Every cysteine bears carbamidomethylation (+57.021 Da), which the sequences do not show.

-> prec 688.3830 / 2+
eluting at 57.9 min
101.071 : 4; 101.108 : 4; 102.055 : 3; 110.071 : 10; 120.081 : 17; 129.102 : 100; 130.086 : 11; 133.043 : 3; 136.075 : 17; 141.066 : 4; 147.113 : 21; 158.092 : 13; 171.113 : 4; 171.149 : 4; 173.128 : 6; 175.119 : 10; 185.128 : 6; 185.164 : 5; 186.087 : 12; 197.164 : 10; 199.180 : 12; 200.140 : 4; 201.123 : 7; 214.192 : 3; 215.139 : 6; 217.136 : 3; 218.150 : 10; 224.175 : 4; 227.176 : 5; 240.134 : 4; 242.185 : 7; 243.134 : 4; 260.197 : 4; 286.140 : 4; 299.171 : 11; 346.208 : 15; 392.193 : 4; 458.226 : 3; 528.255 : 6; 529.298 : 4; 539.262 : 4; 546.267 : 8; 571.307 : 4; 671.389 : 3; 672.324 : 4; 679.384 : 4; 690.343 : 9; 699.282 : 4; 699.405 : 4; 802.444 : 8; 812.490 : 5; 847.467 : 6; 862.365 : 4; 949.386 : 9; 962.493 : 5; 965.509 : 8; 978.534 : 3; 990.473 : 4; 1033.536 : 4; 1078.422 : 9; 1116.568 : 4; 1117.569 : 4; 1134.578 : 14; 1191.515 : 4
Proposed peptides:
1) KITADGLLW(diox)GAAK - 0.90
Monoisotopic mass: 1374.7507 Da | Explained intensity: 46% | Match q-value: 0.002 | Protein's organism: Nasonia vitripennis | Observed mass: 1374.751 Da | Order taken from the database: K1-I2, G6-L7, G10-A11
Peak labels: 101.108 = a1, 129.102 = y1-H2O, 130.086 = y1-NH3, 147.113 = y1, 200.140 = y2-H2O, 201.123 = y2-NH3, 214.192 = a2, 218.150 = y2, 224.175 = b2-H2O, 242.185 = b2, 286.140 = internal-DGL, 346.208 = y4, 529.298 = b5, 699.405 = b7, 812.490 = b8, 847.467 = y8, 962.493 = y9, 1033.536 = y10, 1116.568 = y11-H2O, 1117.569 = y11-H2O+i, 1134.578 = y11

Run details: Derived from Nasonia vitripennis. The digest was prepared with trypsin. The instrument in this experiment was Q Exactive HF.